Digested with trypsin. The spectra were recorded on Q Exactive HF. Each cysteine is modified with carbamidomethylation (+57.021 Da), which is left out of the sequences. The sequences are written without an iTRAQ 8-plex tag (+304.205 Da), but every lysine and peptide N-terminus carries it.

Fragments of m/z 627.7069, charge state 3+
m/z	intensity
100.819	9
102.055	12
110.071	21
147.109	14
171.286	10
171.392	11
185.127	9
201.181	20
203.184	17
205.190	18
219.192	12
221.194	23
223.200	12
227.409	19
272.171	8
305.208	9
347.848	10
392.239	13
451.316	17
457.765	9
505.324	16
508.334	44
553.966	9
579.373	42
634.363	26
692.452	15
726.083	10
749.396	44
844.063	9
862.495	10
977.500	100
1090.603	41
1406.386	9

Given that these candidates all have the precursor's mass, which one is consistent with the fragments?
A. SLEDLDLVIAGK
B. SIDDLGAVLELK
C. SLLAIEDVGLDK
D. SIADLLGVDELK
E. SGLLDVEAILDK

Candidate A: SLEDLDLVIAGK.

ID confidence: 0.99
Fragment matches:
- b6, 977.500
- b4, 749.396
- y2, 508.334
- y3, 579.373
- b7, 1090.603
- b3, 634.363
- y1, 451.316
- b2, 505.324
- y4, 692.452
- b1, 392.239
- imm. E, 102.055
- cleaved tag, 305.208
- internal IA, 185.127